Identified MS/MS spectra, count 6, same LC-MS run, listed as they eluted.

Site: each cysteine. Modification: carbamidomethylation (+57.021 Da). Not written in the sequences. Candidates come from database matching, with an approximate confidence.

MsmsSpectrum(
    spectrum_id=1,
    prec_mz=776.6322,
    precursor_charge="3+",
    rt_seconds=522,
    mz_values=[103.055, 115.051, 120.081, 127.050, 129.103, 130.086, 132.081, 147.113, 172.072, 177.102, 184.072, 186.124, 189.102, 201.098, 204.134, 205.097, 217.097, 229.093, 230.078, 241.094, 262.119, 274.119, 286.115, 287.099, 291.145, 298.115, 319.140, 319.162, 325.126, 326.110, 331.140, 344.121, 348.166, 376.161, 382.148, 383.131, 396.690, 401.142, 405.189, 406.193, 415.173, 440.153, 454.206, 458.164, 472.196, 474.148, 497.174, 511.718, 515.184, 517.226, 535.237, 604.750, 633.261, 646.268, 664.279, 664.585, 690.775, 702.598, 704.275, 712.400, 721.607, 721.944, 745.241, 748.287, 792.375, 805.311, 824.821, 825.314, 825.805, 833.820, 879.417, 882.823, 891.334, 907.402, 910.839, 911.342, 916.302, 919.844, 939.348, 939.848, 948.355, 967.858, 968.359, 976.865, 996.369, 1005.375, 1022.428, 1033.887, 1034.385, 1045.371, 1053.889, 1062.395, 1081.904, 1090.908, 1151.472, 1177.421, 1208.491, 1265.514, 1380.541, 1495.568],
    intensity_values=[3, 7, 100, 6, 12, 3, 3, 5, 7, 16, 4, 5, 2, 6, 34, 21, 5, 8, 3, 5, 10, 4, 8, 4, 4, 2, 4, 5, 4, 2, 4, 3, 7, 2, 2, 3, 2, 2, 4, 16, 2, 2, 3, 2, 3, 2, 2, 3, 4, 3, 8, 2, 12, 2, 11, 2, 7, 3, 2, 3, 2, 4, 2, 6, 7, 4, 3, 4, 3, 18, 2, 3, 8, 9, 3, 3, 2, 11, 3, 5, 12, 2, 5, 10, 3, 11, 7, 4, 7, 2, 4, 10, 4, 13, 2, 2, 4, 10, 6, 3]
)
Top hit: FGGGGGGGDGNDDGGEDDKEESDGK
Estimated confidence: 0.99
Molecular formula: C89H130N28O46
Theoretical neutral mass: 2326.8694 Da
Explained intensity: 81%
Fragment annotation: 120.081 immonium F | 204.134 y2+ | 205.097 b2+ | 833.820 y16++ | 177.102 a2+ | 406.193 y4+ | 1090.908 y24++ | 633.261 y12++ | 129.103 y1-H2O+ | 664.279 y6+ | 919.844 y18++ | 1005.375 b22++ | 1062.395 y23++ | 976.865 y20++ | 1265.514 y12+ | 262.119 b3+ | 907.402 y8+ | 229.093 GGGG internal | 535.237 y5+ | 891.334 y17++ | 172.072 GN internal | 348.166 a5+ | 792.375 y7+ | 1022.428 y9+ | 690.775 y13++ | 115.051 GG internal | 1034.385 y22++ isotope | 748.287 y14++ | 1380.541 y13+ | 147.113 y1+ | 186.124 y2-H2O+ | 968.359 y20-NH3++ | 319.162 y3+ | 939.848 y19-NH3++ | 1033.887 y22++ | 319.140 b4+ | 291.145 a4+ | 805.311 y15++ | 1208.491 y11+ | 825.314 y16-NH3++ | 1081.904 y24-H2O++ | 287.099 DGN internal | 911.342 y18-H2O++ isotope | 130.086 y1-NH3+ | 1495.568 y14+ | 882.823 y17-NH3++ | 344.121 GDGN internal | 824.821 y16-H2O++ | 472.196 b7-H2O+ | 454.206 y8++ | 511.718 y9++ | 517.226 y5-H2O+ | 230.078 ND internal | 996.369 b22-H2O++ | 910.839 y18-H2O++ | 939.348 y19-H2O++ | 1151.472 y10+ | 646.268 y6-H2O+ | 396.690 y7++ | 415.173 b6-H2O+ | 604.750 y11++ | 376.161 b5+ | 1177.421 b15+ | 967.858 y20-H2O++ | 1045.371 b13-H2O+

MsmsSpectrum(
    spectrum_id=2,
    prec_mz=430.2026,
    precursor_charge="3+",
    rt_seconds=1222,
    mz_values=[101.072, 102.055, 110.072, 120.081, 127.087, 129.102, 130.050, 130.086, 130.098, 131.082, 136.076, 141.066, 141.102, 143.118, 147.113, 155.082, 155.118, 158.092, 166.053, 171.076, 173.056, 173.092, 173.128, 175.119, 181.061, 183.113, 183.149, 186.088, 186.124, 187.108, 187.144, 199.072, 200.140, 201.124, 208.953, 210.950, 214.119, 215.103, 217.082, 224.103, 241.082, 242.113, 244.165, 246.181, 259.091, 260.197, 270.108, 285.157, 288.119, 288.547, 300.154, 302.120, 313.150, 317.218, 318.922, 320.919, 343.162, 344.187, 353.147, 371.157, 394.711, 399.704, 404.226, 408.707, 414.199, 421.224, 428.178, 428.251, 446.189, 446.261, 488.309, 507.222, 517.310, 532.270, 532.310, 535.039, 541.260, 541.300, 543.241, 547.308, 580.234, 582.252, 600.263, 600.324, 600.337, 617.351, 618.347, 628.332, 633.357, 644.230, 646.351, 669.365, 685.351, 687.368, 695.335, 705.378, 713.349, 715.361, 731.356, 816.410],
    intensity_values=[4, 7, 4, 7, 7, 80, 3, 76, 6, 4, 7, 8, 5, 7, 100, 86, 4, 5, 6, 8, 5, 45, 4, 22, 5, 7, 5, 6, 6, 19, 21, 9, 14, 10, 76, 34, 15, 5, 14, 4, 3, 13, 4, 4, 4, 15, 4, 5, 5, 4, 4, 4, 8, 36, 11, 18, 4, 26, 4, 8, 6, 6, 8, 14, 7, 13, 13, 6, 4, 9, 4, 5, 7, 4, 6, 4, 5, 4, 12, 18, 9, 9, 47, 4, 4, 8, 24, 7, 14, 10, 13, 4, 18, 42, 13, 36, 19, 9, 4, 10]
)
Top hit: SVDGGGESADLPGK
Estimated confidence: 0.90
Molecular formula: C52H85N15O23
Theoretical neutral mass: 1287.5943 Da
Explained intensity: 29%
Fragment annotation: 147.113 y1+ | 129.102 y1-H2O+ | 130.086 y1-NH3+ | 687.368 y7+ | 344.187 y7++ | 187.108 b2+ | 408.707 y8++ | 543.241 y12-NH3++ | 816.410 y8+ | 102.055 immonium E | 399.704 y8-H2O++ | 186.124 y2-H2O+ | 288.119 ESA internal | 270.108 ESA-H2O internal | 300.154 ADL internal | 600.337 y6+

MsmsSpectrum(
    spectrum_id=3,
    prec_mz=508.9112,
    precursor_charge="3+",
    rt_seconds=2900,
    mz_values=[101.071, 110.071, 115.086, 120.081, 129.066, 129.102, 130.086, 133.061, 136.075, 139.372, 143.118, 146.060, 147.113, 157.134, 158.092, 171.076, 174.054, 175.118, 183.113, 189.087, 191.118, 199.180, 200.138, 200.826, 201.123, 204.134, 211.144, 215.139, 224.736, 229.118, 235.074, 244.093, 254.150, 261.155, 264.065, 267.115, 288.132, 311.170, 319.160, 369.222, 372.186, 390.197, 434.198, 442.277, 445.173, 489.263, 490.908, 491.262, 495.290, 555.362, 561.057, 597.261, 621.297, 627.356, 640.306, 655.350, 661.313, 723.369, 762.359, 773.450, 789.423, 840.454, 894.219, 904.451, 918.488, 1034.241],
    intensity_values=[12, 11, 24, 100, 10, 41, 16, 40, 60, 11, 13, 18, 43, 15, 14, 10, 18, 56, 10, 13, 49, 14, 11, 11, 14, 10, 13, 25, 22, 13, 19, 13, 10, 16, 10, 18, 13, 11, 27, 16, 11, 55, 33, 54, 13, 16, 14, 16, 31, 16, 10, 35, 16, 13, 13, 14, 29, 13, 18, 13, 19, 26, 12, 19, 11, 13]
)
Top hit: AFSTLDQTGDVAGDK
Estimated confidence: 0.90
Molecular formula: C64H101N17O26
Theoretical neutral mass: 1523.7104 Da
Explained intensity: 31%
Fragment annotation: 120.081 immonium F | 390.197 y4+ | 191.118 a2+ | 147.113 y1+ | 129.102 y1-H2O+ | 661.313 y7+ | 319.160 y3+ | 762.359 y8+ | 489.263 y5+ | 130.086 y1-NH3+ | 288.132 b3-H2O+ | 244.093 AGD internal | 101.071 immonium Q | 372.186 y4-H2O+

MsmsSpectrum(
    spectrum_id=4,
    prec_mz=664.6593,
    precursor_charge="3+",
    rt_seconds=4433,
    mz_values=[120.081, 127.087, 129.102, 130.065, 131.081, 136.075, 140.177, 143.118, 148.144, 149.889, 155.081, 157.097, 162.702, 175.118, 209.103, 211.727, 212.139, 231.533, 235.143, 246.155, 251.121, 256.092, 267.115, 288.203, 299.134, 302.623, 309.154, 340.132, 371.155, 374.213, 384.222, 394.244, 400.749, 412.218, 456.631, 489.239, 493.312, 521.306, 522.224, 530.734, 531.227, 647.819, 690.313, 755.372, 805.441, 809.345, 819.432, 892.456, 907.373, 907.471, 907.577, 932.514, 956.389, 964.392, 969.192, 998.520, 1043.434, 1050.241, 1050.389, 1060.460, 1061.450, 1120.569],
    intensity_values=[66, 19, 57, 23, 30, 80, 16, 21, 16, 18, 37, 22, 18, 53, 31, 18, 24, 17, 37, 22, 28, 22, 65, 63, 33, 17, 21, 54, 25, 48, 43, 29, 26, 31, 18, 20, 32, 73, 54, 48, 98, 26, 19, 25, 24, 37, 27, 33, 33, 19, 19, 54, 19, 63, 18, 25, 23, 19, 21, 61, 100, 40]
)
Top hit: VGGPPLPSGGLPGTDNSDQAR
Estimated confidence: 0.90
Molecular formula: C83H134N26O31
Theoretical neutral mass: 1990.9708 Da
Explained intensity: 33%
Fragment annotation: 521.306 b6+ | 1060.460 y10+ | 129.102 a2+ | 932.514 b11+ | 522.224 y10-NH3++ | 175.118 y1+ | 374.213 y3+ | 530.734 y10++ | 299.134 PSGG internal | 493.312 a6+ | 412.218 PSGGL internal | 819.432 b10+ | 371.155 PGTD internal | 1043.434 y10-NH3+ | 246.155 y2+ | 157.097 b2+ | 309.154 GGPP internal | 489.239 y4+ | 690.313 y6+

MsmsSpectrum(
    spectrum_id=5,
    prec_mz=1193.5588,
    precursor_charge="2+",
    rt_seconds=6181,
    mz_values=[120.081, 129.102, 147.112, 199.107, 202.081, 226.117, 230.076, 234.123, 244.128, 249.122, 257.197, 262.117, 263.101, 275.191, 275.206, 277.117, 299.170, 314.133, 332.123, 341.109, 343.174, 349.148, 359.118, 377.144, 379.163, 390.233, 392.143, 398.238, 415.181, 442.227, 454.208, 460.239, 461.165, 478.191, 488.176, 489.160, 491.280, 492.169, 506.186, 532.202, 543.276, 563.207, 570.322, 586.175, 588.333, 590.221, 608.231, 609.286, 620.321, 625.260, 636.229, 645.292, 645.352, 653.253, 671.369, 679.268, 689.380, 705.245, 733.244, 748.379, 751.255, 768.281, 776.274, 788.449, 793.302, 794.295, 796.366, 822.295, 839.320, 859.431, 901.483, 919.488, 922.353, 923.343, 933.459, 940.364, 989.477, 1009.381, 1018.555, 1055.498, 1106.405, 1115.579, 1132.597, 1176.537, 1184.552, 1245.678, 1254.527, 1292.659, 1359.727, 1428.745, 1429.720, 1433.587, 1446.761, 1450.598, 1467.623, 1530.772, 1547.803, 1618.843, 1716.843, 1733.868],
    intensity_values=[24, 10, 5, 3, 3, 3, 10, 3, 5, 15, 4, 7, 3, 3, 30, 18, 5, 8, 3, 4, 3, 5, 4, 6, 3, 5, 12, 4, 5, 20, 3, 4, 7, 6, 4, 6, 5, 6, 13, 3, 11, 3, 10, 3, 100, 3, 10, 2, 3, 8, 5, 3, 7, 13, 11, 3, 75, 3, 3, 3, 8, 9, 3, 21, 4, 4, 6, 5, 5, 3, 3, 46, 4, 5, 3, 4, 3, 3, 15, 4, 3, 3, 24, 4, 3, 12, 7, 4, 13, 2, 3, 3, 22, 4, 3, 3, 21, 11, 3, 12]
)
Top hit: FEDNFDATSNLNVMVTPTDKK
Estimated confidence: 0.90
Molecular formula: C103H160N26O37S
Theoretical neutral mass: 2385.1158 Da
Explained intensity: 84%
Fragment annotation: 588.333 y5+ | 689.380 y6+ | 919.488 y8+ | 275.206 y2+ | 1132.597 y10+ | 120.081 immonium F | 1446.761 y13+ | 788.449 y7+ | 1547.803 y14+ | 442.227 PTDK internal | 277.117 b2+ | 1018.555 y9+ | 249.122 a2+ | 506.186 b4+ | 1359.727 y12+ | 653.253 b5+ | 392.143 b3+ | 1245.678 y11+ | 1733.868 y16+ | 1618.843 y15+ | 671.369 y6-H2O+ | 570.322 y5-H2O+ | 230.076 DN internal | 129.102 y1-H2O+ | 768.281 b6+ | 625.260 a5+ | 314.133 PTD internal | 751.255 b6-NH3+ | 1254.527 b11+ | 262.117 NF internal | 377.144 DNF internal | 489.160 b4-NH3+ | 478.191 a4+ | 492.169 DNFD internal | 822.295 b7-NH3+ | 839.320 b7+ | 147.112 y1+ | 415.181 TPTD internal | 491.280 y4+ | 390.233 y3+ | 244.128 DK internal | 923.343 b8-NH3+ | 636.229 b5-NH3+ | 922.353 b8-H2O+ | 341.109 EDN-H2O internal | 488.176 b4-H2O+ | 1055.498 y19++ | 359.118 EDN internal | 257.197 y2-H2O+ | 940.364 b8+ | 1450.598 b13-NH3+ | 901.483 y8-H2O+ | 1184.552 precursor-H2O++ | 1115.579 y10-NH3+ | 1467.623 b13+ | 1716.843 y16-NH3+ | 199.107 TP internal | 202.081 SN internal | 263.101 FD internal | 1009.381 b9-H2O+ | 234.123 NF-CO internal | 989.477 y18-NH3++ | 1429.720 y13-NH3+ | 1530.772 y14-NH3+ | 1428.745 y13-H2O+

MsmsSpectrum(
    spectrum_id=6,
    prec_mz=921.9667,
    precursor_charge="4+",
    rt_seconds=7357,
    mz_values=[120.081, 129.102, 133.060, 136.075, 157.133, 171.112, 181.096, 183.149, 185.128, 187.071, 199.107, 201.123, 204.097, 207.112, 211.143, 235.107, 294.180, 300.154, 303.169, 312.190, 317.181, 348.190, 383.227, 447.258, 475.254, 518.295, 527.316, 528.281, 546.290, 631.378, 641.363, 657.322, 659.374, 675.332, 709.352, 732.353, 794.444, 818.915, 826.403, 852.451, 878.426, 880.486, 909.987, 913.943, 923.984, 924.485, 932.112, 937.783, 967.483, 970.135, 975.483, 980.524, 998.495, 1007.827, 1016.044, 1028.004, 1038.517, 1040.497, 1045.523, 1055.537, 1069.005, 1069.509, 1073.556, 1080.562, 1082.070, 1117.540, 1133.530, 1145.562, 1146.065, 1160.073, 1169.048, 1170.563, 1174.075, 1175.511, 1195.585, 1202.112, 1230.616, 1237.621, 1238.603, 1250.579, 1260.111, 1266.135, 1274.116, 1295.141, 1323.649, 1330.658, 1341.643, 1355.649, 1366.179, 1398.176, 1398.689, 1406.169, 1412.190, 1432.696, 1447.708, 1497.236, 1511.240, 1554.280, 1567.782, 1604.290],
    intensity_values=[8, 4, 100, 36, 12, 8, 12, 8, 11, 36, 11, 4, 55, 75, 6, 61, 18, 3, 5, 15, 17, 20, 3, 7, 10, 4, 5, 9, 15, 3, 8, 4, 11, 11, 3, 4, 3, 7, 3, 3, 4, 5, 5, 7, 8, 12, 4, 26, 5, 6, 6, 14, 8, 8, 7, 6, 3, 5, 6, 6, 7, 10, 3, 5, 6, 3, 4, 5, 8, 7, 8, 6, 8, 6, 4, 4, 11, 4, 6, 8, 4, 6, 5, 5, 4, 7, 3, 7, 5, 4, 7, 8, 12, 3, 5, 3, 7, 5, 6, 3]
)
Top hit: AYLPTLYAEGPSGSDPDRVLAIDIDEERNPILAN
Estimated confidence: 0.90
Molecular formula: C162H254N42O56
Theoretical neutral mass: 3683.8319 Da
Explained intensity: 61%
Fragment annotation: 133.060 y1+ | 207.112 a2+ | 235.107 b2+ | 204.097 y2+ | 136.075 immonium Y | 187.071 y2-NH3+ | 348.190 b3+ | 294.180 LPT-H2O internal | 317.181 y3+ | 312.190 LPT internal | 546.290 b5+ | 157.133 LA-CO internal | 181.096 PT-H2O internal | 185.128 LA internal | 199.107 PT internal | 675.332 PTLYAE internal | 659.374 b6+ | 475.254 YLPT internal | 528.281 y9++ | 641.363 y6+ | 171.112 PT-CO internal | 183.149 LP-CO internal | 1398.689 y12+ | 211.143 LP internal | 1082.070 y19++ | 1055.537 y9+ | 1170.563 y10+ | 1295.141 y24-NH3++ | 527.316 y5+ | 1323.649 y25-NH3++ | 518.295 a5+ | 1038.517 y9-NH3+ | 300.154 y3-NH3+ | 631.378 a6+ | 1073.556 y19-NH3++

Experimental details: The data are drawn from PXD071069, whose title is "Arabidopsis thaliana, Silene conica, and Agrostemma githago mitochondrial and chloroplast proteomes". The sample: organism: Arabidopsis thaliana; strain: Col-0; material: purified chloroplasts from rosette leaves; time: about 9 weeks after sowing; medium: potting mix, short day (10 h light); extract: PreOmics iST lysis, S-trap tryptic digest. Proteins were subjected to digestion with trypsin. Acquired on Q Exactive HF with HCD.